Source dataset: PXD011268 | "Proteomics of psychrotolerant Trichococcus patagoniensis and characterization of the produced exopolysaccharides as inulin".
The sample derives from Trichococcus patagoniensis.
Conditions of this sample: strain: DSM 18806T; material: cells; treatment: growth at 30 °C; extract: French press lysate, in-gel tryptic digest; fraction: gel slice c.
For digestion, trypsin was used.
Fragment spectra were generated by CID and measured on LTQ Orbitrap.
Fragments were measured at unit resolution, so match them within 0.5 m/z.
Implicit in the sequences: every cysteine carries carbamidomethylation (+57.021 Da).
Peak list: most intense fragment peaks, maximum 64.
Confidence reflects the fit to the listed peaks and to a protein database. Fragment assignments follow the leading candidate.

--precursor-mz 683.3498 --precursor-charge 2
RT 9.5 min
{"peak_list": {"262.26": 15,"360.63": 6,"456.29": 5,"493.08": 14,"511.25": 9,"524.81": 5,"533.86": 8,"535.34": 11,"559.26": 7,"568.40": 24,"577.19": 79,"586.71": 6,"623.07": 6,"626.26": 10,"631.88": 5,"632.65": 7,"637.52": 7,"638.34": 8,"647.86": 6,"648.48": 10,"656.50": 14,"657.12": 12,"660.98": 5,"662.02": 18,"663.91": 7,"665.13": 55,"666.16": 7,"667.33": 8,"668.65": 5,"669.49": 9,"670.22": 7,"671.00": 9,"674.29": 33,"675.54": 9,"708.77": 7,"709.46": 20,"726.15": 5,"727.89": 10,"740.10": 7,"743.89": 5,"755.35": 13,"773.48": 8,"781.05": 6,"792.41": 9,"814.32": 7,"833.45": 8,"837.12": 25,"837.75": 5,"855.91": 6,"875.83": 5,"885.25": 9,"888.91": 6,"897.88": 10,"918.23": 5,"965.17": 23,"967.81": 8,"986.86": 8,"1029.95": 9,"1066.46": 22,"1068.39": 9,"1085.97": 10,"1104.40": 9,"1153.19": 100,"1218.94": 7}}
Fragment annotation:
* 262.26 = y2
* 511.25 = b5-H2O
* 533.86 = y10++
* 535.34 = y5
* 577.19 = y11++
* 657.12 = b6
* 674.29 = p-H2O++
* 709.46 = y7
* 726.15 = b7-H2O
* 814.32 = b8-NH3
* 837.12 = y8
* 918.23 = b9
* 965.17 = y9
* 1066.46 = y10
* 1104.40 = b11
* 1153.19 = y11
First choice: LVSTQQSSSSVDK [99%]
PTMs: none; Elemental formula: C55H96N16O24; Share of listed intensity explained: 46%; From protein: Amino acid ABC transporter substrate-binding protein (PAAT family) (C8U37_101158, A0A2T5IR90); Order not shown by the fragments: L1-V2, S10-V11, D12-K13